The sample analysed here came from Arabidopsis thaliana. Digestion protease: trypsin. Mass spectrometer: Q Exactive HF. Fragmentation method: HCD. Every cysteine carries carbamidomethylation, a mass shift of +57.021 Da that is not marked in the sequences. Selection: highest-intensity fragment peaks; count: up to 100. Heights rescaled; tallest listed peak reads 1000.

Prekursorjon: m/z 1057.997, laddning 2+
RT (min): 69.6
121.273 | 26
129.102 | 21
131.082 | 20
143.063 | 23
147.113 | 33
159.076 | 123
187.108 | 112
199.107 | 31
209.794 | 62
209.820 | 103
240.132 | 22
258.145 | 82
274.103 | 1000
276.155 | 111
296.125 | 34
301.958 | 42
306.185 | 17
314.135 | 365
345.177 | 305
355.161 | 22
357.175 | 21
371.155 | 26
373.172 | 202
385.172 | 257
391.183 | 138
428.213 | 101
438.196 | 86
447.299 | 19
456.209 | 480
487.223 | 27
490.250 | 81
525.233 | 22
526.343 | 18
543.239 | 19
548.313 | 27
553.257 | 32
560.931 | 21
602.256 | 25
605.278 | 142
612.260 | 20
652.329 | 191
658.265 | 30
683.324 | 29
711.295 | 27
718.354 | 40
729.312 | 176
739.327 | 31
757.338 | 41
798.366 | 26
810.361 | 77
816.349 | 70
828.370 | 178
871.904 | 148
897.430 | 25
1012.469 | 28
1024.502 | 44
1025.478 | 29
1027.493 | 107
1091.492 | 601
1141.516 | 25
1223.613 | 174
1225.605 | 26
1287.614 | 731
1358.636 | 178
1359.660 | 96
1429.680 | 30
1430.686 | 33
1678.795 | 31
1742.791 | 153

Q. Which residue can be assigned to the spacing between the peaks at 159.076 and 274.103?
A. Subtraction gives 115.027, which matches the residue mass of aspartate (D) (115.027).

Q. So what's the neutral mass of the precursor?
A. Neutral mass: 2113.979 Da; formula: (m/z − 1.00728) × 2.

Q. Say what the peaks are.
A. y1 +K (147.113), y2 +E (276.155), y3 +D (391.183), y4 +V (490.250), y5 +D (605.278), y6 +I (718.354), y9 +PM(+15.99)E (1091.492), y11 +PV (1287.614), y12 +A (1358.636), y13 +A (1429.680), y16 +PTD (1742.791), y16^2+ (871.904), b2 +SA (159.076), b3 +D (274.103), b4 +V (373.172), b8 (757.338), b9 +A (828.370), b11 +PV (1024.502), y1-18 (129.102), y2-18 (258.145), y9-64 (1027.493), y11-64 (1223.613), b4-18 (355.161), b6-18 (553.257), b8-18 (739.327), b9-18 (810.361), a2 (131.082), a4 (345.177), int PT (199.107), int AAP (240.132), int PTD-18 (296.125), int PTD (314.135), int PTDA (385.172), int PTDAA (456.209), int PM(+15.99)EI (487.223), y13 M+1 (1430.686)

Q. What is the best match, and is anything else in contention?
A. SADVPTDAAPVPM(+15.99)EIDVDEK
Est. probability: 0.99

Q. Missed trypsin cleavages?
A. None present.

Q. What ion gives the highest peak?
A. The peak at m/z 274.103 comes from b3, that is, the first 3 residues (SAD), charge 1+.

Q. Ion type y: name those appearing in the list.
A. y1, y2, y3, y4, y5, y6, y9, y11, y12, y13 and y16.